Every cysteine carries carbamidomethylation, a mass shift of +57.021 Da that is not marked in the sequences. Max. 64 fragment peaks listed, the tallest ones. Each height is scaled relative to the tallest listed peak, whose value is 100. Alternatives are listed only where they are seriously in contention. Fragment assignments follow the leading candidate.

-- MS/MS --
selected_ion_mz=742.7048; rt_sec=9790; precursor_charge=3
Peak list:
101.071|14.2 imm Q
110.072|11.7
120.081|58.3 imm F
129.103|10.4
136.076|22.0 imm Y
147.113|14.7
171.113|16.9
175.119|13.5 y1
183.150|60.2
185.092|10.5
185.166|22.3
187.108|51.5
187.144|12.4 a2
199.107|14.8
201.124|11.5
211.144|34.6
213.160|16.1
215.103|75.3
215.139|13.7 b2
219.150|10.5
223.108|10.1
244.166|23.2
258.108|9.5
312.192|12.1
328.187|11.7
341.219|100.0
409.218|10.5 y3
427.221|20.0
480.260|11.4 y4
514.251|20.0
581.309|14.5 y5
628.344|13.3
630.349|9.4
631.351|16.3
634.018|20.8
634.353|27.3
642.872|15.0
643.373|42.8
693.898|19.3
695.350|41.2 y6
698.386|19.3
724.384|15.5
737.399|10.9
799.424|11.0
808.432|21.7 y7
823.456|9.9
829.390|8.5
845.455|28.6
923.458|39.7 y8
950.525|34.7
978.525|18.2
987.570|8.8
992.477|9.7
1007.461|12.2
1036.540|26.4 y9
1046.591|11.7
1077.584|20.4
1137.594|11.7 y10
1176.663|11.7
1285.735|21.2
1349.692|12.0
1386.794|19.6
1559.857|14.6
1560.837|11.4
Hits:
* LTQEQLDNFTLDINTAYAR (confidence 99%)
Mods: none; Molecular formula: C97H152N26O34; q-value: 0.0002; Residues the ladder does not order: L1-T2, Q3-F9, Y17-A18
Probable co-eluting peptide: DVIPITDSPIVVQQHMLPPK [z=3] - y1 147.113, b2 215.103, y2 244.166, b3 328.187, y3 341.219, y8 978.525, y9 1077.584, y10 1176.663, y12 1386.794

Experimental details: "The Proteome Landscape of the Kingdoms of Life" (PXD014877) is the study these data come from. Recorded for this sample: organism: Gallus gallus; fraction: high-pH fraction 7. The peptides come from proteins digested with trypsin. Data were collected with HCD fragmentation on Q Exactive.